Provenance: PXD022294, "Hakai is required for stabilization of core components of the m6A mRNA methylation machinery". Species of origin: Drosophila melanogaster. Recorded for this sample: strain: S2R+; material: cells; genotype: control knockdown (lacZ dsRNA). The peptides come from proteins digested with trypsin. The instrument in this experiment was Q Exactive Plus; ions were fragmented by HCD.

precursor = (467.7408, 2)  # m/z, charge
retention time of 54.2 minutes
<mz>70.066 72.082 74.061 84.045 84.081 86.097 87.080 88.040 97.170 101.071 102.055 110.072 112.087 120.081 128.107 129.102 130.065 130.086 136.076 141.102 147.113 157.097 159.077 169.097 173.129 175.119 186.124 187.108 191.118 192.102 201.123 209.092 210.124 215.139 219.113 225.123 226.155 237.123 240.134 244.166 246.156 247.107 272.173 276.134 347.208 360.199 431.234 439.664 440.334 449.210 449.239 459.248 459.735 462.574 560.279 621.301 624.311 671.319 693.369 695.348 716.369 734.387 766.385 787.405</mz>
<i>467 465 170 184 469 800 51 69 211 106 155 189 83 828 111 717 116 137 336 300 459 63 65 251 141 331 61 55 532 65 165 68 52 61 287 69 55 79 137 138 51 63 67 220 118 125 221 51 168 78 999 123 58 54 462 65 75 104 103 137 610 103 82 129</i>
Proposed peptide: FAGVEAGGAR
Reliability: 0.99
Alternatives: -
Calculated mass: 933.4668 Da; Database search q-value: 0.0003
Peaks accounted for: 72.08 = imm(V), 84.05 = imm(E-H2O), 102.06 = imm(E), 112.09 = imm(R-NH3), 120.08 = imm(F), 175.12 = y(1)+, 191.12 = a(2)+, 219.11 = b(2)+, 246.16 = y(2)+, 276.13 = b(3)+, 360.20 = y(4)+, 431.23 = y(5)+, 560.28 = y(6)+, 671.32 = b(8)-H2O+, 716.37 = y(8)+, 787.41 = y(9)+